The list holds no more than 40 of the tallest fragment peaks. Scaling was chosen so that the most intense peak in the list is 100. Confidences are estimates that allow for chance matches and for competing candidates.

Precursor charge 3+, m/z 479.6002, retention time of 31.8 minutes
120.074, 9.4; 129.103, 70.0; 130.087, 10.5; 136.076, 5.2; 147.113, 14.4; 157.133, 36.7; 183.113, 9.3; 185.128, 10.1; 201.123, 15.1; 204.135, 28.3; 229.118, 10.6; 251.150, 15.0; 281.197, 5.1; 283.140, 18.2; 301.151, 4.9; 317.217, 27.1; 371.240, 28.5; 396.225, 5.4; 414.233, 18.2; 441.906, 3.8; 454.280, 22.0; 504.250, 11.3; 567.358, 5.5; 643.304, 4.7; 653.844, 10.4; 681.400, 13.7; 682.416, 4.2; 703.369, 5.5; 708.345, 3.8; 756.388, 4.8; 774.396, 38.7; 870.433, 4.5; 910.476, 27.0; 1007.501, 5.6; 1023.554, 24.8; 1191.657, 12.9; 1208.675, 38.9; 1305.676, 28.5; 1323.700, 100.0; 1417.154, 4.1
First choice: IDGKLNDNLHLGK (confidence 0.99)
Chemical formula: C62H105N19O20
Theoretical neutral mass: 1435.7783 Da
Intensity explained: 72%
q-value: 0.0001
Residues whose order the peaks leave open: G3-K4, N6-D7
Ions assigned: 147.113 [y1 +K], 204.135 [y2 +G], 317.217 [y3 +L], 454.280 [y4 +H], 567.358 [y5 +L], 681.400 [y6 +N], 910.476 [y8 +ND], 1023.554 [y9 +L], 1208.675 [y11 +GK], 1323.700 [y12 +D], 441.906 [y12+++], 229.118 [b2 +ID], 414.233 [b4 +GK], 756.388 [b7 +LND], 870.433 [b8 +N], 129.103 [y1-H2O], 130.087 [y1-NH3], 1191.657 [y11-NH3], 1305.676 [y12-H2O], 653.844 [y12-NH3++], 396.225 [b4-H2O], 201.123 [a2], 251.150 [internal LH], 301.151 [internal DGK]

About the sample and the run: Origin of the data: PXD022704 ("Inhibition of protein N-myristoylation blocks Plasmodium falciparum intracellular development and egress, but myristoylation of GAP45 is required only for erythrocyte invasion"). Origin (species): Plasmodium falciparum 3D7. Recorded for this sample: strain: 3D7; material: schizont-stage parasites (saponin-lysed infected erythrocytes); treatment: vehicle (DMSO); time: 11 hours labelling, 34 to 45 hours post-invasion; medium: RPMI 1640 with Albumax II; extract: YnMyr-labelled proteins, neutravidin enriched. The sample was digested using trypsin. The instrument was Q Exactive.